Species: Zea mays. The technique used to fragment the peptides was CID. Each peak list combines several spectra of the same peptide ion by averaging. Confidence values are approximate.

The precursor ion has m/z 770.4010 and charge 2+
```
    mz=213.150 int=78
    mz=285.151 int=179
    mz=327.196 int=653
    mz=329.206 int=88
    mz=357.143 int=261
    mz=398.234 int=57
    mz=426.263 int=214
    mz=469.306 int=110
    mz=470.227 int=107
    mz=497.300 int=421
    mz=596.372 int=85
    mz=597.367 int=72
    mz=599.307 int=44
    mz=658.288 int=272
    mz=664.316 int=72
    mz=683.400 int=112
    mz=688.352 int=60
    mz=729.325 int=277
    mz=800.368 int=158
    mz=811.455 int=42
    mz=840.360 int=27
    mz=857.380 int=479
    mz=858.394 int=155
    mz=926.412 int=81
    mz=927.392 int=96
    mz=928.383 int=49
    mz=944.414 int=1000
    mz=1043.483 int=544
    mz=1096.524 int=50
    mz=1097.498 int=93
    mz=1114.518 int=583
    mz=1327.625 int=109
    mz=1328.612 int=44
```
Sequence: LVNVAVSGAAGMISNH, 0.99
Modifications: none
Elemental formula: C65H110N20O21S
Intensity explained: 93%
Backbone bonds with an ion: 11 of 15
Protein match: Malate dehydrogenase [NADP], chloroplastic (P15719)
Residues whose order the peaks leave open: L1-V2, G11-M12, S14-H16
Peak labels: 285.151 is int NVA; 327.196 is b3; 357.143 is y3; 426.263 is b4; 469.306 is a5; 470.227 is y4; 497.300 is b5; 596.372 is b6; 658.288 is y6; 664.316 is y14^2; 683.400 is b7; 729.325 is y7; 800.368 is y8; 811.455 is b9; 840.360 is y9-NH3; 857.380 is y9; 858.394 is y9 iso1; 926.412 is y10-H2O; 927.392 is y10-NH3; 928.383 is y10-NH3 iso1; 944.414 is y10; 1043.483 is y11; 1097.498 is y12-NH3; 1114.518 is y12; 1327.625 is y14; 1328.612 is y14 iso1